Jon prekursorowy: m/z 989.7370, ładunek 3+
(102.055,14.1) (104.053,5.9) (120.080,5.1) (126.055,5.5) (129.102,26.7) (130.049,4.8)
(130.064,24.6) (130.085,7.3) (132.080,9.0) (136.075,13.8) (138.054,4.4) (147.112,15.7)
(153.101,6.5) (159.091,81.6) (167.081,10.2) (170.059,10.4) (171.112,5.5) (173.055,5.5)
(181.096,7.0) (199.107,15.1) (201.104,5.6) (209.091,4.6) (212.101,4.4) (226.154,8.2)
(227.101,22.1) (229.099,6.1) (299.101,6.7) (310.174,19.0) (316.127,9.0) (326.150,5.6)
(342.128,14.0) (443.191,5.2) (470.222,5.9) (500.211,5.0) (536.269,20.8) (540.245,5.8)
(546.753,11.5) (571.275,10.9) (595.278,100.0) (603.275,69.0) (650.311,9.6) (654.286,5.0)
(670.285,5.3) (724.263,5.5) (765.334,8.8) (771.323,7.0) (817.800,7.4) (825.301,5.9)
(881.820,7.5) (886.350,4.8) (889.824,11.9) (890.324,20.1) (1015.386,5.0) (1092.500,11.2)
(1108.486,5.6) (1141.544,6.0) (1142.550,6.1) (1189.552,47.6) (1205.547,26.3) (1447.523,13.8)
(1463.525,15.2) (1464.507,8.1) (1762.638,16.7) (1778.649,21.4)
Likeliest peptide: KPEDWDDEM[Oxidation]DGEWEPPMVDNPEYK (leaning, 80%) or KPEDWDDEMDGEW[Oxidation]EPPMVDNPEYK (doubtful, 10%) or KPEDWDDEMDGEWEPPM[Oxidation]VDNPEYK (doubtful, 5%)
These differ only in where the modification sits.
Fragment assignments (first sequence):
mz,ion
102.055,E immonium
104.053,M immonium
129.102,y1-H2O
130.085,y1-NH3
136.075,Y immonium
147.112,y1
159.091,W immonium
173.055,internal DG
201.104,internal PM-CO
212.101,internal NP
226.154,b2
227.101,b4-NH3²⁺
229.099,internal PM
310.174,y2
316.127,internal EW
326.150,internal PPM
342.128,internal PED
443.191,internal PMVD
470.222,b4
536.269,y4
540.245,internal PPMVD
546.753,y9²⁺
595.278,y10²⁺
650.311,y5
654.286,internal PPMVDN
765.334,y6
771.323,b6
825.301,b13²⁺
886.350,b7
889.824,b14²⁺
890.324,b14²⁺+i
1015.386,b8
1092.500,y9
1189.552,y10
1463.525,b12
1778.649,b14

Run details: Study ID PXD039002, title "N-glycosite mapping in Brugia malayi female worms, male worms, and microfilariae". The sample originates from Brugia malayi. Experimental condition: material: whole worms; time: adult male; treatment: PNGase F deglycosylation in 18O water; extract: total tryptic peptides (no enrichment). Protease: trypsin. Measurements were performed with Q Exactive as the instrument.